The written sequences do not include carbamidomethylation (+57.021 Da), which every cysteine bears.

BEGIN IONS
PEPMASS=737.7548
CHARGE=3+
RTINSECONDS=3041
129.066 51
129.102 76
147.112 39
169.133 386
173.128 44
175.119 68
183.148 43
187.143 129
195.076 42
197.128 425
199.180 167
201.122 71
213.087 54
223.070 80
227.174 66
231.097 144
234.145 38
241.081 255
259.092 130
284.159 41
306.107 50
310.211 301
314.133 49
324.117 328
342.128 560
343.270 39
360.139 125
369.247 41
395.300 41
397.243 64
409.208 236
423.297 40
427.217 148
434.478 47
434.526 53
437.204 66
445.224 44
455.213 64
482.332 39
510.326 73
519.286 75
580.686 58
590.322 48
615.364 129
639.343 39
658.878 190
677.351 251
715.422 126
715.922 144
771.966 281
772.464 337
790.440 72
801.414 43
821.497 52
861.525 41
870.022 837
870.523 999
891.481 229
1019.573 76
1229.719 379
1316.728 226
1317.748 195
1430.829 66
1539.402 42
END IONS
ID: EETIPVIISPLKTISASLGSR
P(correct): 99%
PTMs: none; Calculated monoisotopic mass: 2210.2522 Da; Precursor mass error: -4.4 ppm; Matched intensity: 74%; Bond coverage: 15 of 20; Protein's organism: Homo sapiens; Neutral mass: 2210.243 Da; Residues the ladder does not order: P10-L11, S17-S20
Explained peaks:
y1: 175.12
y5: 519.29
y6: 590.32
y7: 677.35
y8: 790.44
y9: 891.48
y10: 1019.57
y12: 1229.72
y12++: 615.36
y13++: 658.88
y14++: 715.42
y15++: 771.97
y16++: 821.50
y17++: 870.02
b2: 259.09
b3: 360.14
b2-H2O: 241.08
b3-H2O: 342.13
b4-H2O: 455.21
a2: 231.10
internal-PV-CO: 169.13
internal-IS-CO: 173.13
internal-PV: 197.13
internal-II-CO: 199.18
internal-IS: 201.12
internal-II: 227.17
internal-IPV: 310.21
internal-IPVI: 423.30
internal-PVIIS: 510.33
y14++ 13C: 715.92
y15++ 13C: 772.46
y17++ 13C: 870.52

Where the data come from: Organism of origin: Homo sapiens. Proteins were cut into peptides with trypsin. How were the ions fragmented? By HCD.